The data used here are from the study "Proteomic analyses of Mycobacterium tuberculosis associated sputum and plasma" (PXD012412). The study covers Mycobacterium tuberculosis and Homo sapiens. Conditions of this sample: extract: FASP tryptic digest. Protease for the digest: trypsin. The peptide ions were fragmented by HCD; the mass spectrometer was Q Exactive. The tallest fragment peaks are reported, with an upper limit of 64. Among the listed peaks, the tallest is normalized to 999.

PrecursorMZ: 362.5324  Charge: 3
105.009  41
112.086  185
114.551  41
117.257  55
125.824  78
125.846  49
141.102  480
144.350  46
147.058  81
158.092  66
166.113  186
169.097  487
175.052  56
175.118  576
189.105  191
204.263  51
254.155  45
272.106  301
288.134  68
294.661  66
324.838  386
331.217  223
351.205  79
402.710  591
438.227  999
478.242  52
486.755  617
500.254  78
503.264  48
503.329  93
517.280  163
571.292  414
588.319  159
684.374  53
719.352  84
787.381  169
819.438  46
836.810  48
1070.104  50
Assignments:
- imm R-NH3, 112.086
- PA-CO internal, 141.102
- AC-CO internal, 147.058
- y1-NH3, 158.092
- y2++, 166.113
- PA internal, 169.097
- AC internal, 175.052
- y1, 175.118
- PAC internal, 272.106
- ACI internal, 288.134
- y5++, 294.661
- y9+++, 324.838
- y2, 331.217
- y6++, 351.205
- y7++, 402.710
- y8++, 438.227
- y9-NH3++, 478.242
- y9++, 486.755
- y4-NH3, 500.254
- y4, 517.280
- y5-NH3, 571.292
- y5, 588.319
- y6-NH3, 684.374
- y7-NH3, 787.381
Candidate peptides:
#1 IPACIAGERR: very strong
Chemical formula: C45H80N16O13S
Monoisotopic mass: 1084.5811 Da
Precursor error: -5.3 ppm
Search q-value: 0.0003
Stretches of unproven order: G7-E8